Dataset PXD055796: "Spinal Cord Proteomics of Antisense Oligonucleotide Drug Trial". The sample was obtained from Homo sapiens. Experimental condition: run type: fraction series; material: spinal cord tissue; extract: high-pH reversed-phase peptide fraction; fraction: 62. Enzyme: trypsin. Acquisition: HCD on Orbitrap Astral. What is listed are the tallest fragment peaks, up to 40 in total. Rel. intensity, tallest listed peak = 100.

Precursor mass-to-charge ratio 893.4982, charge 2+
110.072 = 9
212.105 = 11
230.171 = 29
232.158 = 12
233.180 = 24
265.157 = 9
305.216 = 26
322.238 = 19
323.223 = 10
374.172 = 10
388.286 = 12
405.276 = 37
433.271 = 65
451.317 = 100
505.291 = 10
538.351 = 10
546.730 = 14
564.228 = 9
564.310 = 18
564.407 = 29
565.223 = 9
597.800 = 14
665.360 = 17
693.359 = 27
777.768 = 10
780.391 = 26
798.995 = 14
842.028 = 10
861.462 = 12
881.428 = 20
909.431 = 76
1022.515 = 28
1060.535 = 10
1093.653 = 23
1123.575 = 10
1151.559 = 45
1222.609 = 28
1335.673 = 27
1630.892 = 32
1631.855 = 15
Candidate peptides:
#1 [TMTpro]-QMESELEALK[TMTpro], 0.99
Formula: C65[13C]14H134N14[15N]4O25S
Calculated mass: 1784.9839 Da
Bond coverage: 9 of 9
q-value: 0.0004
Measured neutral mass: 1784.982 Da
Fragment matches: 451.32 [y1]; 564.41 [y2]; 1093.65 [y7]; 433.27 [b1]; 564.31 [b2]; 693.36 [b3]; 780.39 [b4]; 909.43 [b5]; 1022.52 [b6]; 1151.56 [b7]; 1222.61 [b8]; 1335.67 [b9]; 405.28 [a1]; 665.36 [a3]; 305.22 [cleaved tag]